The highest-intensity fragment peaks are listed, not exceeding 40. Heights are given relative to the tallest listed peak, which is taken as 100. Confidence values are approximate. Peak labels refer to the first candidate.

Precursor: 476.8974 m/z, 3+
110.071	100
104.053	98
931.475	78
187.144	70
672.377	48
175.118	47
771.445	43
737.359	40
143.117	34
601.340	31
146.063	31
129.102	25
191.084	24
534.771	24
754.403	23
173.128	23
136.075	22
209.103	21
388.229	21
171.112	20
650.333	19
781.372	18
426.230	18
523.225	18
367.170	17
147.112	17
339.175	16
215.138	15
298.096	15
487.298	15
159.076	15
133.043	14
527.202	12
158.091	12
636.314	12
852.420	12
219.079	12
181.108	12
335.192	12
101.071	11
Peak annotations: y1 = 175.118, y3 = 388.229, y4 = 487.298, y5 = 601.340, y6 = 672.377, y7 = 771.445, y8 = 931.475, y9 2+ = 534.771, b2 = 219.079, y1-NH3 = 158.091, a2 = 191.084, int(VA-CO) = 143.117, int(SA) = 159.076, int(VA) = 171.112, int(AH-CO) = 181.108, int(AH) = 209.103, int(HC[Carbamidomethyl]) = 298.096, int(SAAH) = 367.170, M immonium = 104.053, H immonium = 110.071, C(cam) immonium = 133.043
Candidate sequences: {"MSAAHC[Carbamidomethyl]VANVNVR": "99%"}
Formula: C57H97N21O18S2; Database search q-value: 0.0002; Protein's organism: Homo sapiens; Cleavage: one end was not made by the enzyme; Order taken from the database: M1-S2, N11-V12

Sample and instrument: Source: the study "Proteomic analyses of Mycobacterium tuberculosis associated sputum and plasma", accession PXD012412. Organisms in this study: Mycobacterium tuberculosis and Homo sapiens. Cleaved with trypsin. Spectra were recorded on Q Exactive using HCD fragmentation.